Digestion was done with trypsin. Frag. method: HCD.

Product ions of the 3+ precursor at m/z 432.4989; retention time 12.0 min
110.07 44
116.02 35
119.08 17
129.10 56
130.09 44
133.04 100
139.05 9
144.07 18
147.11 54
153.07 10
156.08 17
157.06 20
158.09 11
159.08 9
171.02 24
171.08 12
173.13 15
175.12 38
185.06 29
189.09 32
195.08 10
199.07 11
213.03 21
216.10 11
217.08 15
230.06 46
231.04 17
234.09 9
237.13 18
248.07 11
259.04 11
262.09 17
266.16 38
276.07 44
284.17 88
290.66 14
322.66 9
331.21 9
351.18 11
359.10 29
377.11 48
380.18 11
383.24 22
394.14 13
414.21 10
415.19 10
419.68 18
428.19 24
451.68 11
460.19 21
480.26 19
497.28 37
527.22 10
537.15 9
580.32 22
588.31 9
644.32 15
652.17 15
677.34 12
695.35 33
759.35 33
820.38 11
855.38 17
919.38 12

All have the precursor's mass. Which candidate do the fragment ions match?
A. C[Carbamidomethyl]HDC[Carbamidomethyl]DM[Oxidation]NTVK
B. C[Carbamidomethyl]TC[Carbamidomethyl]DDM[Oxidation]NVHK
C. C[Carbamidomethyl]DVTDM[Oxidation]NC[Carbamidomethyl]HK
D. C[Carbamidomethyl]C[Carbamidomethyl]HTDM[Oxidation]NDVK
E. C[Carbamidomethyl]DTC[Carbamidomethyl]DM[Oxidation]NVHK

Pick E, C[Carbamidomethyl]DTC[Carbamidomethyl]DM[Oxidation]NVHK.

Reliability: 99%
Peak annotations: 110.07 = immonium H, 129.10 = y1-H2O, 130.09 = y1-NH3, 133.04 = a1, 147.11 = y1, 189.09 = internal-DT-CO, 199.07 = internal-DT-H2O, 217.08 = internal-DT, 234.09 = internal-TC[Carbamidomethyl]-CO, 237.13 = internal-VH, 248.07 = a2, 262.09 = internal-TC[Carbamidomethyl], 266.16 = y2-H2O, 276.07 = b2, 284.17 = y2, 290.66 = y5-CH4SO++, 322.66 = y5++, 351.18 = internal-NVH, 359.10 = b3-H2O, 377.11 = b3, 380.18 = y6++, 383.24 = y3, 428.19 = y7-CH4SO++, 451.68 = y7-NH3++, 460.19 = y7++, 480.26 = y4-NH3, 497.28 = y4, 537.15 = b4, 580.32 = y5-CH4SO, 644.32 = y5, 652.17 = b5, 695.35 = y6-CH4SO, 759.35 = y6, 855.38 = y7-CH4SO, 919.38 = y7